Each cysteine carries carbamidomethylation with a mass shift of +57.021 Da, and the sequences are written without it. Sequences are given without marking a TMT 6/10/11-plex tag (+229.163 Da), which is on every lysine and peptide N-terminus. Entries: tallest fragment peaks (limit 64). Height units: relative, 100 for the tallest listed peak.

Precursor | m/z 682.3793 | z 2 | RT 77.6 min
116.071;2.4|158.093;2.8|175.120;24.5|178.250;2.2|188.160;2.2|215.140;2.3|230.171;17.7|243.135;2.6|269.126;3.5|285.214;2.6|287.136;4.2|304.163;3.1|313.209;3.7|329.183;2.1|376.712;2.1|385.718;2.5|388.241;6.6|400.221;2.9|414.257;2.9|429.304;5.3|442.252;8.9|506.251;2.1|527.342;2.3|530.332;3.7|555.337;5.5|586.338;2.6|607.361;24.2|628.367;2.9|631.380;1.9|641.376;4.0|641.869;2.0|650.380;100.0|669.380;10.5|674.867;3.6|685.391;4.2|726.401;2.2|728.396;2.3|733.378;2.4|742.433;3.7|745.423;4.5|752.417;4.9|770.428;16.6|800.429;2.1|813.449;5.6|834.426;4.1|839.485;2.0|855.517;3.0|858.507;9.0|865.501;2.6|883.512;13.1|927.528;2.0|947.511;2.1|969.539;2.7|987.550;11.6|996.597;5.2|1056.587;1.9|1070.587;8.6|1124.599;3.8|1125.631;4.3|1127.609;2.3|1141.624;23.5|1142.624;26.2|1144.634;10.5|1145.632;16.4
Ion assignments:
175.12  y1
304.16  y2
530.33  y4
631.38  y5
745.42  y6
858.51  y7
987.55  y8
506.25  b2
733.38  b4
834.43  b5
947.51  b6
158.09  y1-NH3
287.14  y2-NH3
400.22  y3-NH3
728.40  y6-NH3
969.54  y8-H2O
442.25  b2-CH4SO
555.34  b3-CH4SO
669.38  b4-CH4SO
770.43  b5-CH4SO
883.51  b6-CH4SO
996.60  b7-CH4SO
650.38  parent-CH4SO++
230.17  whole tag
First choice: M(+15.99)EINTLIER, 0.99
Modifications: oxidation on M1
Error: +4.4 ppm
Share of listed intensity explained: 55%
Backbone bonds with an ion: 8 of 8
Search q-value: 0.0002
Protein: Uncharacterized protein (Dhaf_2753, B8FWG6)
Residues: 1-9
Order not shown by the fragments: none

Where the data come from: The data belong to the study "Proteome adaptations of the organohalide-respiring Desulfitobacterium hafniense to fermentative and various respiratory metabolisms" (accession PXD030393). The sample material stems from Desulfitobacterium hafniense DCB-2. Sample details: strain: DCB-2; material: cells; extract: OFF-Gel peptide fraction; fraction: 02. Digestion was done with trypsin. Instrument: Orbitrap Fusion Lumos, HCD.